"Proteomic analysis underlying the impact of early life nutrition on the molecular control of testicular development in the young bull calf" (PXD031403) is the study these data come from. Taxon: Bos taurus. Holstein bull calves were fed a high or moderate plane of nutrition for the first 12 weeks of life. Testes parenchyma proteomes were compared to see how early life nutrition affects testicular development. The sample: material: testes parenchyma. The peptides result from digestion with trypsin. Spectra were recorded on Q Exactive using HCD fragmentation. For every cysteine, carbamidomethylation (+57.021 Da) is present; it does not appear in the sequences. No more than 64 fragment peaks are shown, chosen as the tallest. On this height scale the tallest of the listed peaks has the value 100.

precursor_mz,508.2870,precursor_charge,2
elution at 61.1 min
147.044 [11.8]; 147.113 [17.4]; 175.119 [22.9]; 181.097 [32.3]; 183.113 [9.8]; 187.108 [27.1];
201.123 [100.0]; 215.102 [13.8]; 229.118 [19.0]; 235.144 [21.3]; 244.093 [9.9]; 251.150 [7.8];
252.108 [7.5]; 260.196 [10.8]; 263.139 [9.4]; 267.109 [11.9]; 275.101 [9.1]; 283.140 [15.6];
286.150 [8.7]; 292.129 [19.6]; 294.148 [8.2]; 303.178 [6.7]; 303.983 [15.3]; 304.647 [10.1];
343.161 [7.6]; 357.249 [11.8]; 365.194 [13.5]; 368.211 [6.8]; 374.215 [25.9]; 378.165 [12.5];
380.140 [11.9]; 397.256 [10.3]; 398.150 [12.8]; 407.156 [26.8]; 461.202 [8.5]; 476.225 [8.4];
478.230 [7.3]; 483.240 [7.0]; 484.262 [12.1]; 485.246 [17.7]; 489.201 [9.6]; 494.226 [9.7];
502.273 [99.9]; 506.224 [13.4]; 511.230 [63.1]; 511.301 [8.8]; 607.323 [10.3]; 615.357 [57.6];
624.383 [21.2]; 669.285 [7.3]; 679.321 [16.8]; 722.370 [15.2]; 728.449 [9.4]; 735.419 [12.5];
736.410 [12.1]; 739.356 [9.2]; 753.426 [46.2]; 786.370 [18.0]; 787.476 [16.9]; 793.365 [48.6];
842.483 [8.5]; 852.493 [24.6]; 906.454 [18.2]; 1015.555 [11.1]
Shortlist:
- YVELNHIK: 0.90
Modified residues: none | Mass error: +9.5 ppm | Source protein: TRIO and F-actin binding protein (TRIOBP, F6RV75) | Residues: 609-616 | Protein's organism: Bos taurus | Neutral mass: 1014.559 Da | Termini: one end was not made by the enzyme
Identified fragments: y_1 = 147.113 | a_2 = 235.144 | y_2 = 260.196 | b_2 = 263.139 | y_6-H2O++ = 368.211 | y_3 = 397.256 | y_4 = 511.301 | y_5 = 624.383 | y_6-H2O = 735.419 | y_6 = 753.426 | y_7 = 852.493 | parent = 1015.555